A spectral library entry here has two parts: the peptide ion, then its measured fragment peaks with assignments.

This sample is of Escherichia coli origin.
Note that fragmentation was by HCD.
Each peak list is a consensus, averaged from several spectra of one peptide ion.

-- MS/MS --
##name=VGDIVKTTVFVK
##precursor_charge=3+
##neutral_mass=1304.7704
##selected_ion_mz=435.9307
91.0547:19
91.4922:17
97.3642:33
97.3699:35
101.0712:22
101.1072:27 (Imm-K)
103.0544:22
104.0529:33
106.0655:201
110.0716:127
114.1030:20
120.0810:746 (Imm-F)
127.0503:19
129.1023:999 (a2)
130.0863:322 (y1-NH3)
136.0757:246
139.3144:18
141.0656:21
143.1179:135
145.0611:21
147.0922:36
147.1128:430 (y1)
157.0969:149 (b2)
165.1017:160
171.1128:29
175.1190:58
183.1487:31
185.1646:171 (internal IV-CO)
196.1438:32
197.1282:67 (y3^2+)
201.1230:160 (internal TV)
203.1207:107
213.1589:27 (internal IV)
214.1551:84
219.1496:28
228.1707:97 (y2-H2O)
229.1187:79 (internal DI)
231.1176:23
245.4925:20
246.1806:157 (y2)
258.1440:42
272.1233:107 (b3)
284.1610:25
286.1400:245 (internal GDI)
332.4590:18
357.2114:27 (b7^2+)
363.9955:18
385.2078:78 (b4)
393.2493:110 (y3)
449.2361:22 (internal TTVF)
459.0387:19
554.4308:18
577.3346:36
593.3632:26 (y5)
648.4000:21
677.4104:24
694.4128:170 (y6)
715.3895:22
796.4500:29 (b8-H2O)
814.4586:70 (b8)
822.5062:196 (y7)
898.4825:69
921.5694:102 (y8)
961.5292:22
Match probability: 99%

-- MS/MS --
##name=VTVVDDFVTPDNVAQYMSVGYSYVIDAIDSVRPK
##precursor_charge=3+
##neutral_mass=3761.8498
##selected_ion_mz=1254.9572
282.1827:982 (b3-H2O)
300.1935:331 (b3)
314.1731:106 (internal VVD)
327.1315:157 (internal PDN)
330.1312:138 (internal VDD)
362.1728:120 (internal DFV)
371.2675:123 (a4)
378.1312:188 (internal DDF)
399.2623:144 (b4)
400.2688:234 (y3)
426.1997:168 (internal PDNV)
429.1989:137 (internal VVDD)
512.2364:161
514.2899:154 (b5)
530.2513:108
560.2370:223
578.2505:124
583.3252:201
586.3707:550 (y5)
611.3052:127 (b6-H2O)
625.2966:192 (internal PDNVAQ)
629.3164:179 (b6)
659.3067:573
701.3994:294 (y6)
758.3760:520 (b7-H2O)
760.3651:111
814.4783:136 (y7)
827.4304:180
842.4353:120
857.4408:126 (b8-H2O)
859.4225:139
875.4536:146 (b8)
885.5206:656 (y8)
919.4032:106
926.4986:144
958.4842:112 (b9-H2O)
976.4994:107 (b9)
1000.5465:411 (y9)
1087.4874:130
1113.6340:391 (y10)
1182.0956:163
1212.7001:233 (y11)
1288.6531:246
1375.7644:188 (y12)
1385.6844:161 (y25-NH3^2+)
1394.1930:933 (y25^2+)
1423.7010:110
1436.2086:129 (y26-NH3^2+)
1444.7177:673 (y26^2+)
1462.7990:368 (y13)
1494.2505:258 (y27^2+)
1567.7786:146 (y28^2+)
1625.8314:336
1626.3044:121
1682.8788:999 (y15)
1683.3196:204
1683.8542:994 (y15 M+1)
1732.8448:125
1781.9420:229 (y16)
1868.9977:435 (y17)
2000.0311:292 (y18)
2163.0925:245 (y19)
2291.1333:114 (y20)
2362.1777:167 (y21)
Match probability: 99%